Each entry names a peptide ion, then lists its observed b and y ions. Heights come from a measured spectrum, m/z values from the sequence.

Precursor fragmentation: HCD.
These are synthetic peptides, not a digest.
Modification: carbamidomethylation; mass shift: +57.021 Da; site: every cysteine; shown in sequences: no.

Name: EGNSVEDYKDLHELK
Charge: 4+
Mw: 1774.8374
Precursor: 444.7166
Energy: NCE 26
mz_array: [147.1128,187.0713,260.1969,263.6528,320.1949,349.1941,377.7083,387.5364,388.1463,389.2395,430.5506,441.7558,463.5734,492.5841,523.2875,526.2984,580.8010,639.3824,645.3223,694.8564,738.3724,754.4094,882.5043]
intensity_array: [150,20,170,110,640,560,60,90,30,70,380,130,280,120,330,120,490,40,1000,130,140,130,40]
ion: ["y1","b2","y2","y4 2+","y5 2+","y8 3+","y6 2+","y9 3+","b4","y3","y10 3+","y7 2+","y11 3+","y12 3+","y8 2+","y4","y9 2+","y5","y10 2+","y11 2+","y12 2+","y6","y7"]

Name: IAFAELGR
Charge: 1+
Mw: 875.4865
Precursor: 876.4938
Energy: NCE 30
mz_array: [175.1190,232.1404,332.1969,345.2245,403.2340,532.2766,645.3607]
intensity_array: [650,130,250,1000,240,680,190]
ion: ["y1","y2","b3","y3","b4","b5","b6"]

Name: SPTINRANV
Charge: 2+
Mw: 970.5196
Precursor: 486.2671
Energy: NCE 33
mz_array: [118.0863,185.0921,232.1292,286.1397,343.7008,427.7276,442.7511,459.2674,573.3104,669.3679,686.3944,740.4050,787.4421,854.4479,884.4948]
intensity_array: [30,230,30,90,10,30,290,50,620,50,600,30,1000,50,60]
ion: ["y1","b2","y2","b3","y6 2+","b8 2+","y8 2+","y4","y5","b6","y6","b7","y7","b8","y8"]

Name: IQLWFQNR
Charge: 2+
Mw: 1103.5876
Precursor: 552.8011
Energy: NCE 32
mz_array: [175.1190,242.1499,289.1619,355.2340,375.6877,417.2205,496.2591,541.3133,564.2889,750.3682,863.4523,991.5108]
intensity_array: [60,570,30,100,30,100,10,20,340,550,1000,80]
ion: ["y1","b2","y2","b3","y5 2+","y3","y7 2+","b4","y4","y5","y6","y7"]

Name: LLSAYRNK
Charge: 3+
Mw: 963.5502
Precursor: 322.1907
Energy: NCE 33
mz_array: [131.0815,147.1128,227.1754,261.1557,290.6637,326.1823,369.6983,417.2568,580.3202,651.3573,738.3893]
intensity_array: [770,130,30,120,70,220,180,170,860,610,1000]
ion: ["y2 2+","y1","b2","y2","y4 2+","y5 2+","y6 2+","y3","y4","y5","y6"]

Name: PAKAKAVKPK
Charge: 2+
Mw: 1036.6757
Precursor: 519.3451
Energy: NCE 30
mz_array: [147.1128,169.0972,244.1656,297.1921,368.2292,435.3002,446.2924,470.8188,471.3289,496.3242,542.3661,567.3613,666.4297,670.4610,741.4981,794.5247,869.5931]
intensity_array: [190,160,1000,230,190,410,180,320,270,200,290,190,320,300,360,450,170]
ion: ["y1","b2","y2","b3","b4","y8 2+","b9 2+","y9 2+","y4","b5","y5","b6","b7","y6","y7","b8","y8"]

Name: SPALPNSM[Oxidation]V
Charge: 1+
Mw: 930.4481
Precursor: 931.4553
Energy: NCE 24
mz_array: [256.1292,352.1537,369.2133,466.2660,563.2494,580.3090,667.3409,676.3334,747.3705,814.3763,844.4233]
intensity_array: [30,20,40,10,1000,30,40,120,30,60,10]
ion: ["b3","y3","b4","b5","y5","b6","b7","y6","y7","b8","y8"]

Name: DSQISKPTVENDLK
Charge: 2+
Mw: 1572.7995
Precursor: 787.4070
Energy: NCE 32
mz_array: [147.1128,203.0663,260.1969,331.1248,375.2238,444.2089,458.2427,489.2667,522.2902,531.2409,565.8062,600.2988,618.3093,622.3483,659.3359,686.3776,717.3777,729.8936,756.3887,818.4254,857.4363,915.4782,956.5048,1043.5731,1085.5474,1130.6052,1199.5902,1243.6892,1314.6172,1427.7013]
intensity_array: [190,70,280,510,50,200,30,110,20,100,20,20,120,50,10,30,60,90,20,40,10,1000,30,160,30,450,20,120,130,30]
ion: ["y1","b2","y2","b3","y3","b4","y8 2+","y4","y9 2+","b5","y10 2+","b11 2+","y5","y11 2+","b6","y12 2+","y6","y13 2+","b7","y7","b8","y8","b9","y9","b10","y10","b11","y11","b12","b13"]

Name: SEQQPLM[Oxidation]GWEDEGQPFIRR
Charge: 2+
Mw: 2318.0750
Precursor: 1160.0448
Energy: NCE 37
mz_array: [175.1190,217.0819,331.2201,345.1405,473.1991,559.2911,570.2518,683.3359,688.4253,716.8521,745.3628,873.5054,923.9489,1002.5479,1117.5748]
intensity_array: [1000,490,90,680,400,70,110,180,300,110,300,350,100,900,150]
ion: ["y1","b2","y2","b3","b4","y9 2+","b5","b6","y5","y11 2+","y12 2+","y7","y15 2+","y8","y9"]